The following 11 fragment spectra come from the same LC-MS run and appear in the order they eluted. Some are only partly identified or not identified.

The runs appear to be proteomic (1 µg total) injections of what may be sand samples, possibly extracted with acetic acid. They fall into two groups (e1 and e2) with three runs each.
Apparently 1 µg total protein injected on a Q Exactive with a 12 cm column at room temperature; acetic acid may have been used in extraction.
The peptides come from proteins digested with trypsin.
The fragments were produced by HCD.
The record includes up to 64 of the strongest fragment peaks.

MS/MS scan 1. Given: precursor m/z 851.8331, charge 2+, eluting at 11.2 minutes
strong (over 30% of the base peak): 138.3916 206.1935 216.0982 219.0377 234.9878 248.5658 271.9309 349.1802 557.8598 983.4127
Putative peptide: SQESC[+57.0215]QNC[+57.0215]C[+57.0215]SISSR
Confidence in the match: 0.50
Alternatives: none
Measured neutral mass: 1701.652 Da
Fragment matches: 983.41 [y_8], 216.10 [b_2], 349.18 [y_3]

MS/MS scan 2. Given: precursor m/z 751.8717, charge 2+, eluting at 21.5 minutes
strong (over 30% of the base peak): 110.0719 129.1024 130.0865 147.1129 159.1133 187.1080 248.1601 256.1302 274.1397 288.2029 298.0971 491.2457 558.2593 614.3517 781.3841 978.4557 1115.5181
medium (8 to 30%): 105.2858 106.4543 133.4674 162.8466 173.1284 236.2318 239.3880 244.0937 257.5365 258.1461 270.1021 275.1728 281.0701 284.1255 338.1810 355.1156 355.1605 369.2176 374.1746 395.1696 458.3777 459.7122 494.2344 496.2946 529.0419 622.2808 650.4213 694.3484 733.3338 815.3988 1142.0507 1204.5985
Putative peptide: SVSIHEQVMENTK isolated at M+1
Confidence in the match: 0.99
Alternatives: none
Bond coverage: 9 of 12; Measured neutral mass: 1501.729 Da (M+1 peak)
Fragment matches: 110.07 [imm(H)], 159.11 [a_2], 558.26 [y_9++], 147.11 [y_1], 130.09 [y_1-NH3], 274.14 [b_3], 129.10 [y_1-H2O], 256.13 [b_3-H2O], 187.11 [b_2], 781.38 [b_7], 1115.52 [y_9], 248.16 [y_2], 978.46 [y_8], 491.25 [y_4], 338.18 [internal SIH], 244.09 [internal EN], 622.28 [y_5], 494.23 [internal HEQV], 369.22 [b_4-H2O], 395.17 [internal HEQ]

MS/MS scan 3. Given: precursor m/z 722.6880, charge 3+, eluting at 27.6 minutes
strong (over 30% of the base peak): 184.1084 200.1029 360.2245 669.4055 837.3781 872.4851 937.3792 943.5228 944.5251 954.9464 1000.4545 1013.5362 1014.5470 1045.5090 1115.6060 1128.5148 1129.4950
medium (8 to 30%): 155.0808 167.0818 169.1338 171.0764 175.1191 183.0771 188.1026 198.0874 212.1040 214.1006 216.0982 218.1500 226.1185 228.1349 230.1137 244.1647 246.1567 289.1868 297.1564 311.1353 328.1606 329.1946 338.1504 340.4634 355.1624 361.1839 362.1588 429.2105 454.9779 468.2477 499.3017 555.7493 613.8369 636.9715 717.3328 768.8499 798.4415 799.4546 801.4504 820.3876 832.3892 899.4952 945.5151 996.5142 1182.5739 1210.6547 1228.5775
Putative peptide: NQHENGSSTPVNTEGLAVGPR isolated at M+2
Confidence in the match: 0.90
Alternatives: none
Bond coverage: 7 of 20; Measured neutral mass: 2165.042 Da (M+2 peak)
Fragment matches: 1014.55 [y_10 isotope], 669.41 [y_7], 1013.54 [y_10], 937.38 [b_9-H2O], 798.44 [y_8], 996.51 [y_10-NH3], 499.30 [y_5], 899.50 [y_9], 329.19 [y_3], 175.12 [y_1], 362.16 [b_3-H2O]

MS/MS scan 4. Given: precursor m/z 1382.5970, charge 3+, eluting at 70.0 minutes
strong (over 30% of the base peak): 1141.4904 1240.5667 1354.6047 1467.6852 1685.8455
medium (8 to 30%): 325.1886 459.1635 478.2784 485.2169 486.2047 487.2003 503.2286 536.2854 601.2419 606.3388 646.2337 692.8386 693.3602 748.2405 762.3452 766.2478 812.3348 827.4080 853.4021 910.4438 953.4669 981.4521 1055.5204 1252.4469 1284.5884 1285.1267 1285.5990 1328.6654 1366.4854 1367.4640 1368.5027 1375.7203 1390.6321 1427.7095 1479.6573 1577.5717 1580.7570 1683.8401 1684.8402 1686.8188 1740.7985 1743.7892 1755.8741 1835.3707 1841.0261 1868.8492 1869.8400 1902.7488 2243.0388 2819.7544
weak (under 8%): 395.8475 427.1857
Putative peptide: SC[+57.0215]GTAC[+57.0215]EPTC[+57.0215]QNPNPQ[+0.9840]VC[+57.0215]TLQC[+57.0215]ILNVC[+57.0215]QC[+57.0215]SQGFVR isolated at M+1
Confidence in the match: 0.55
Alternatives: SC[+57.0215]GTAC[+57.0215]EPTC[+57.0215]QNPNPQVC[+57.0215]TLQC[+57.0215]ILNVC[+57.0215]QC[+57.0215]SQGFVR isolated at M+2 [0.15]; SC[+57.0215]GTAC[+57.0215]EPTC[+57.0215]QNPN[+0.9840]PQVC[+57.0215]TLQC[+57.0215]ILNVC[+57.0215]QC[+57.0215]SQGFVR isolated at M+1 [0.10]; SC[+57.0215]GTAC[+57.0215]EPTC[+57.0215]QN[+0.9840]PNPQVC[+57.0215]TLQC[+57.0215]ILNVC[+57.0215]QC[+57.0215]SQGFVR isolated at M+1 [0.05]
The extra dalton could be deamidation or an isotope peak.
Measured neutral mass: 4144.769 Da (M+1 peak)
Fragment matches (best match): 1141.49 [y_9], 1354.60 [y_11], 1467.69 [y_12], 1240.57 [y_10], 1869.84 [y_15 isotope], 1740.80 [y_14], 601.24 [internal PTC[+57.0215]QN], 853.40 [y_7], 766.25 [b_7], 748.24 [b_7-H2O], 1577.57 [b_14], 1366.49 [b_12], 981.45 [y_8], 478.28 [y_4], 1868.85 [y_15], 1580.76 [y_13], 1284.59 [y_21++], 487.20 [internal PTC[+57.0215]Q], 2243.04 [y_18], 693.36 [y_6], 486.20 [internal PQ[+0.9840]VC[+57.0215]], 1252.45 [b_11], 459.16 [b_5-H2O], 1902.75 [b_17], 503.23 [internal C[+57.0215]TLQ], 606.34 [y_5]

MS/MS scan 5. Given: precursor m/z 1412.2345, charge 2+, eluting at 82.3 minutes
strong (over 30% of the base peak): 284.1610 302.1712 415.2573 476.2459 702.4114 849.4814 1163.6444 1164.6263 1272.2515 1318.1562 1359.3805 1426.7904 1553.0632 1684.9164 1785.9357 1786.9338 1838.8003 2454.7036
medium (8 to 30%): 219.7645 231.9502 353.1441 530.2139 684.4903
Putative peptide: STLIYDGSSLTSATYVSNLFLLNQSK isolated at M+1
Confidence in the match: 0.90
Alternatives: none
Bond coverage: 7 of 25; Measured neutral mass: 2822.454 Da (M+1 peak)
Fragment matches: 284.16 [b_3-H2O], 302.17 [b_3], 1786.93 [y_16 isotope], 702.41 [y_6], 1163.64 [y_10], 476.25 [y_4], 1785.94 [y_16], 849.48 [y_7], 415.26 [b_4]

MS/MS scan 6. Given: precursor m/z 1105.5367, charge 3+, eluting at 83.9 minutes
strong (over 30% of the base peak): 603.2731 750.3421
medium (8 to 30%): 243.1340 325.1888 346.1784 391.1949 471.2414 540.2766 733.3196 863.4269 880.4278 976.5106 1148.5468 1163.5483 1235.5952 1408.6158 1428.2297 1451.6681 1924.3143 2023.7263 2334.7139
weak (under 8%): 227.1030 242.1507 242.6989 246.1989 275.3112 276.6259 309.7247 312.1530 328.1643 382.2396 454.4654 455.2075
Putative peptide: IEVETESPLNPTFYLQSESGDLIFPDTDR isolated at M+2
Confidence in the match: 0.85
Alternatives: none
Bond coverage: 9 of 28; Measured neutral mass: 3313.588 Da (M+2 peak)
Fragment matches: 603.27 [y_5], 750.34 [y_6], 863.43 [y_7], 391.19 [y_3], 1235.60 [y_11], 1451.67 [y_13], 976.51 [y_8], 243.13 [b_2], 325.19 [internal PLN], 471.24 [b_4], 733.32 [y_6-NH3], 346.18 [internal PTF], 328.16 [internal PTF-H2O], 242.15 [internal LQ]

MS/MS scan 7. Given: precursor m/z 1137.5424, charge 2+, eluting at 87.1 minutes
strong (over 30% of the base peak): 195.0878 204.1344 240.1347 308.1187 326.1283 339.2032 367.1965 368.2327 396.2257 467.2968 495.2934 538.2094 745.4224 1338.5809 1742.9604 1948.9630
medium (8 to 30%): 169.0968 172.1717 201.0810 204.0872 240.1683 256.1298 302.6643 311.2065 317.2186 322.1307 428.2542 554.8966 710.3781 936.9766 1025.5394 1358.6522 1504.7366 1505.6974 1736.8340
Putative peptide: HGMPDPYFMALTMATELYGK isolated at M+1
Confidence in the match: 0.85
Alternatives: none
Bond coverage: 6 of 19; Measured neutral mass: 2273.070 Da (M+1 peak)
Fragment matches: 538.21 [b_5], 326.13 [b_3], 195.09 [b_2], 308.12 [b_3-H2O], 204.13 [y_2], 367.20 [y_3], 710.38 [y_6]

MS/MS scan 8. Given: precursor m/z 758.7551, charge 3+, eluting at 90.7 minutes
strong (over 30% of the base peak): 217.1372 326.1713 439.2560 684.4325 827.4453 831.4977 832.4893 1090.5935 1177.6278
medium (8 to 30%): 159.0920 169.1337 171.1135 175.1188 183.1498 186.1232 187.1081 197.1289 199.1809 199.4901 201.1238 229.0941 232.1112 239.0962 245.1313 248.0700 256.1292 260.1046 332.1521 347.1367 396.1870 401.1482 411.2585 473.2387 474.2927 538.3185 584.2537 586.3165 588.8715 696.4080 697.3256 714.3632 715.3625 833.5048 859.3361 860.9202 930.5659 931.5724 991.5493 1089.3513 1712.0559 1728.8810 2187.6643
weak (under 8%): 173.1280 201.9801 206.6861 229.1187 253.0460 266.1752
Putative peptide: IMNGGLAGIIGVSC[+57.0215]VFPIDLVK isolated at M+1
Confidence in the match: 0.90
Alternatives: none
Bond coverage: 9 of 21; Measured neutral mass: 2273.243 Da (M+1 peak)
Fragment matches: 684.43 [y_6], 831.50 [y_7], 1177.63 [y_10], 326.17 [internal PID], 217.14 [a_2], 827.45 [b_9], 439.26 [internal PIDL], 1090.59 [y_9], 474.29 [y_4], 715.36 [b_8 isotope], 714.36 [b_8], 931.57 [y_8 isotope], 930.57 [y_8], 473.24 [internal FPID], 347.14 [internal VSC[+57.0215]], 229.09 [internal NGG], 245.13 [b_2]

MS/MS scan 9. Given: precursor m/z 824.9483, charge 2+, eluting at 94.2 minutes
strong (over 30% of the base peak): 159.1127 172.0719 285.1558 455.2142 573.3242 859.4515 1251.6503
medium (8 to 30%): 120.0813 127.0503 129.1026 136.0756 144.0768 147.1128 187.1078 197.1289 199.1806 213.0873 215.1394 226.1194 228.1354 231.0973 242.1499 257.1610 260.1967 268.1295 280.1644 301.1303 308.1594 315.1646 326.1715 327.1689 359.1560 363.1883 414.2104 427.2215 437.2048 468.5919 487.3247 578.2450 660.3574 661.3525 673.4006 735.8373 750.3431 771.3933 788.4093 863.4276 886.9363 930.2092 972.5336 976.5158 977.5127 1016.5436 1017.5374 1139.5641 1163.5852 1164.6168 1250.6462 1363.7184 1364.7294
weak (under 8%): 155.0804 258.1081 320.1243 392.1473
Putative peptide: NGLLSFDEVWNLLK isolated at M+1
Confidence in the match: 0.99
Alternatives: none
Bond coverage: 8 of 13; Measured neutral mass: 1647.882 Da (M+1 peak)
Fragment matches: 285.16 [b_3], 172.07 [b_2], 1251.65 [y_10 isotope], 120.08 [imm(F)], 1364.73 [y_11 isotope], 673.40 [y_5], 1250.65 [y_10], 1363.72 [y_11], 257.16 [a_3], 487.32 [y_4], 147.11 [y_1], 268.13 [b_3-NH3], 260.20 [y_2], 1016.54 [y_8], 144.08 [a_2], 129.10 [y_1-H2O], 414.21 [internal WNL], 392.15 [internal FDE]

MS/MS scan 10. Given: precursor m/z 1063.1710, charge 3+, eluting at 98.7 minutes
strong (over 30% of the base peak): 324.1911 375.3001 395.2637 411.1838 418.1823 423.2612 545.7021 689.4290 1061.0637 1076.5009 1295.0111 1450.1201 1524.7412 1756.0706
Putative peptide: none found
Measured neutral mass: 3186.491 Da

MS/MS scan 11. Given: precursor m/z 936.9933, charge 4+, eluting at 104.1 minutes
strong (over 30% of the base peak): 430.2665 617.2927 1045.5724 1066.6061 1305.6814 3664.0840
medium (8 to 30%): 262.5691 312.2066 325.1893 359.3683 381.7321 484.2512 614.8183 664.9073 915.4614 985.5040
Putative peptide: KIEDMPISAVGSDVLATIEDQILQMPVQYQPSVK isolated at M+2
Confidence in the match: 0.60
Alternatives: none
Measured neutral mass: 3743.944 Da (M+2 peak)
Fragment matches: 1045.57 [y_9], 430.27 [y_4], 617.29 [b_5], 614.82 [b_12++], 985.50 [b_9], 484.25 [b_9-H2O++], 325.19 [internal PVQ]